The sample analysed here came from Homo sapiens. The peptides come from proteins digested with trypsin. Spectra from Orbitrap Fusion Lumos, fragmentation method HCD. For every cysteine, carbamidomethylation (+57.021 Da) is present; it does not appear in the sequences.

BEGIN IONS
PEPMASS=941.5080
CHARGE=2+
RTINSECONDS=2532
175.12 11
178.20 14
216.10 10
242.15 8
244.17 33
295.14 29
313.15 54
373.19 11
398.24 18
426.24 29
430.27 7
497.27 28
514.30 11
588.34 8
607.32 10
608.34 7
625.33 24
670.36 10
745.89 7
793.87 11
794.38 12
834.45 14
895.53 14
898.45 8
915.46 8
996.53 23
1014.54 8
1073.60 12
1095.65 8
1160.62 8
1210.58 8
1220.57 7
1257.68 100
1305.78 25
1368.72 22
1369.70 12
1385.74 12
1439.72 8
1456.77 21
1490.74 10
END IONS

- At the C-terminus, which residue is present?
  K (lysine).

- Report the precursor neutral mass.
  Taking the proton mass 1.00728 off the m/z and then multiplying by 2 gives 1881.001 Da.

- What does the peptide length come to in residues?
  Residues: 18.

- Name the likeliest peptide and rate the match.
  PSQLAQPSPFQLSASVPK
Posterior probability: 99%

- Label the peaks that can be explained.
  y12 1257.68; b3 313.15; y2 244.17; b4 426.24; b3-H2O 295.14; b5 497.27; b6 625.33; y13-NH3 1368.72; y14 1456.77; a4 398.24; y10 1073.60; y13 1385.74; int. PFQ 373.19; b6-H2O 607.32; int. PSPFQL 670.36; int. SQ 216.10; int. QL 242.15; y11 1160.62; y6 588.34

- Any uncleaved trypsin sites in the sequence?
  It has none.